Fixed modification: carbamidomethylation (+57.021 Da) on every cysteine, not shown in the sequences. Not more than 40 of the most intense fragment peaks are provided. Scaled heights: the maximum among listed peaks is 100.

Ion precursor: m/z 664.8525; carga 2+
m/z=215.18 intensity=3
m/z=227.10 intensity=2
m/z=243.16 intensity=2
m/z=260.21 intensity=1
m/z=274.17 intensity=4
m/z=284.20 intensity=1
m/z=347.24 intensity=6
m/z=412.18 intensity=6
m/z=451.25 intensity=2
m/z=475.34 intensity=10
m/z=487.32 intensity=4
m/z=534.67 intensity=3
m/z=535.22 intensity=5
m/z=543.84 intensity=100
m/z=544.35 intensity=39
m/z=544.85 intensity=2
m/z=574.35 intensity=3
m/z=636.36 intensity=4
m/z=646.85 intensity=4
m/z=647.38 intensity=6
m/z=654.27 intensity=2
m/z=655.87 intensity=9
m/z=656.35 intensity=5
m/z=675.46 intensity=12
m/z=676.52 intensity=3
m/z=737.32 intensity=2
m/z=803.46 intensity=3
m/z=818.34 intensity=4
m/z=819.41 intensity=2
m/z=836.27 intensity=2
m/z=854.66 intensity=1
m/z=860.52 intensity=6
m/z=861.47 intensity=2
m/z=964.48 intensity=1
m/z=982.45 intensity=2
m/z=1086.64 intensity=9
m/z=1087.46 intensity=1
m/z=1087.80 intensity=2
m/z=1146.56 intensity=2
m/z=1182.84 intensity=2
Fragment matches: y10^2 543.84 | y6 675.46 | y4 475.34 | y10 1086.64 | parent-H2O^2 655.87 | y8 860.52 | y3 347.24 | b6-H2O 636.36 | a2 215.18 | y7 803.46 | y6 13C 676.52 | y5 574.35 | b9 982.45 | b7-H2O 737.32 | y8 13C 861.47 | b4-H2O 451.25 | b6 654.27 | y2 260.21 | b9-H2O 964.48 | y10 13C 1087.46
Leading candidate: ELPEGQTVQSLK, probability 99%
Mods: none
Chemical formula: C57H97N15O21
Calculated mass: 1327.6983 Da
Mass error: -5.9 ppm
Backbone bonds with an ion: 8 of 11
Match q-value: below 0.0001
Source protein: HTH La-type RNA-binding domain-containing protein (AB1Y20_000339, A0AB34K7Y3)
Location: 263-274
Protein's organism: Prymnesium parvum
Measured neutral mass: 1327.690 Da
Order taken from the database: E1-L2, P3-E4, L11-K12

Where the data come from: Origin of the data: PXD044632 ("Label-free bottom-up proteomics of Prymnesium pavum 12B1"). Taxon: Prymnesium parvum. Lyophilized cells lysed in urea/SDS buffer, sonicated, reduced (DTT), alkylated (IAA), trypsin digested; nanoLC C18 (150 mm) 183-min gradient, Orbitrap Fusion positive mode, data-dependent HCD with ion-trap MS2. Conditions of this sample: strain: 12B1; material: lyophilized cell pellet; extract: tryptic peptides (urea/SDS lysate). Protease: trypsin. Recorded with CID fragmentation (instrument: Orbitrap Fusion). Fragment tolerance: 0.5 m/z.